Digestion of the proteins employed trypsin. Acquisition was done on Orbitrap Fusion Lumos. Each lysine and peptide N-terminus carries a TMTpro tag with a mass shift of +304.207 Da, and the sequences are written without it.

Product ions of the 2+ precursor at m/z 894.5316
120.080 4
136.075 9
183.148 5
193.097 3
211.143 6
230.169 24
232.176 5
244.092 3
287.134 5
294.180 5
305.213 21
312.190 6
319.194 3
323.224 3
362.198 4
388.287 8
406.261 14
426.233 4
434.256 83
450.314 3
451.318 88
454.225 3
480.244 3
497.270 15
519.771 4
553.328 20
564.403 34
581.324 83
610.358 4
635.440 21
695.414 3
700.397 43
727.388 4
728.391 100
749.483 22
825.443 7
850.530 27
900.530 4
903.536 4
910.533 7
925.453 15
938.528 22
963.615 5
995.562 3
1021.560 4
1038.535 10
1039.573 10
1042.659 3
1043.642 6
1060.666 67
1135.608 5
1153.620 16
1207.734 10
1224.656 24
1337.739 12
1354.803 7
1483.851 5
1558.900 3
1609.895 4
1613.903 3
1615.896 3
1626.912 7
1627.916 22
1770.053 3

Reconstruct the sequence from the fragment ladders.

Precursor: m/z 894.5316; charge: 2+; neutral mass: 1787.049 Da.

y ladder (C-terminus first), start = water + proton (19.018):
y1 451.318: +432.300 = K(+304.21)
y2 564.403: +113.085 = L/I
y3 635.440: +71.037 = A
y4 749.483: +114.043 = N
y5 850.530: +101.047 = T
y6 963.615: +113.085 = L/I
y7 1060.666: +97.051 = P
y8 1207.734: +147.068 = F
y9 1354.803: +147.069 = F
From the end of the y ladder to the whole peptide (MH+): 433.25 = E with the terminal +304.21

b ladder, starting at 1.007 for a proton, read from the N-terminus:
b1 434.256: +433.249 = E with the terminal +304.21
b2 581.324: +147.068 = F
b3 728.391: +147.067 = F
b4 825.443: +97.052 = P
b5 938.528: +113.085 = L/I
b6 1039.573: +101.045 = T
b7 1153.620: +114.047 = N
b8 1224.656: +71.036 = A
b9 1337.739: +113.083 = L/I
Remaining mass between the last b ion and MH+ - H2O: 432.31 = K(+304.21)

Match = EFFPLTNAIK, mass (calc.) = 1787.048 Da. The masses do not tell L from I, so that choice is not read from the ladders.

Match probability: 99%
Marked peaks: 451.318 (y1), 564.403 (y2), 635.440 (y3), 749.483 (y4), 850.530 (y5), 963.615 (y6), 1060.666 (y7), 1207.734 (y8), 1354.803 (y9), 434.256 (b1), 581.324 (b2), 728.391 (b3), 825.443 (b4), 938.528 (b5), 1039.573 (b6), 1153.620 (b7), 1224.656 (b8), 1337.739 (b9), 1042.659 (y7-H2O), 1043.642 (y7-NH3), 1021.560 (b6-H2O), 1135.608 (b7-H2O), 406.261 (a1), 553.328 (a2), 700.397 (a3), 910.533 (a5), 183.148 (int PL-CO), 211.143 (int PL), 287.134 (int TNA), 294.180 (int PLT-H2O), 312.190 (int PLT), 426.233 (int PLTN), 497.270 (int PLTNA), 610.358 (int PLTNAI), 120.080 (F immonium), 305.213 (whole tag)